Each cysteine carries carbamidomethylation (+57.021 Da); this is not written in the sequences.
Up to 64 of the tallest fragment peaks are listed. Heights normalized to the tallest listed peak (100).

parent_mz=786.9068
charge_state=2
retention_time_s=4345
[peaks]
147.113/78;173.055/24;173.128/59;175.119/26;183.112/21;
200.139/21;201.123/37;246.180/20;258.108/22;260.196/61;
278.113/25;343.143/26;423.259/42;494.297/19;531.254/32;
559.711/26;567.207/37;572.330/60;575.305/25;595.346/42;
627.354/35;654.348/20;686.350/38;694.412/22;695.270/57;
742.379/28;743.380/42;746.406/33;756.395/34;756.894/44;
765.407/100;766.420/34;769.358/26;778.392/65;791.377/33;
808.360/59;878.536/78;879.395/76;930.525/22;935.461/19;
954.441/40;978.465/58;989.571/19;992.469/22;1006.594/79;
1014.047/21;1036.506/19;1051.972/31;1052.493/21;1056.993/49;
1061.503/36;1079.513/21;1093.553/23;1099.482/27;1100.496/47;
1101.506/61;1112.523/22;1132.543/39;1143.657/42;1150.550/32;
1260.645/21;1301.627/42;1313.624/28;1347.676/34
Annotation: {"y1": 147.11, "b1": 173.06, "VT-CO internal": 173.13, "VT-H2O internal": 183.11, "VT internal": 201.12, "EQ internal": 258.11, "y2": 260.20, "y3": 423.26, "y4": 494.30, "b9-H2O++": 531.25, "y10++": 572.33, "y5": 595.35, "y11-H2O++": 627.35, "y6": 694.41, "b5": 695.27, "p-NH3++": 778.39, "b6": 808.36, "y8": 878.54, "b7": 879.40, "b8": 978.47, "y9-NH3": 989.57, "y9": 1006.59, "b9-H2O": 1061.50, "b9": 1079.51, "b10-H2O": 1132.54, "y10": 1143.66, "b10": 1150.55, "b11": 1313.62}
Potential peptides:
- [+43.0058]-EEQHQLAVTAYLK: 99%
Modifications: carbamylation on the N-terminus; Chemical formula: C69H109N19O23; Calculated mass: 1571.7944 Da; Precursor mass error: +3.0 ppm; From protein: Eukaryotic translation initiation factor 3 subunit A (EIF3A, Q14152); Organism: Homo sapiens; Neutral mass: 1571.799 Da; Residues the ladder does not order: E2-Q3

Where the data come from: Organism: Homo sapiens. Conditions of this sample: strain: NB4; material: cells; medium: RPMI-1640; method: label-free nanoLC-MS/MS, Q Exactive, Top10 HCD. The sample was digested using trypsin. For these spectra the fragmentation method was HCD.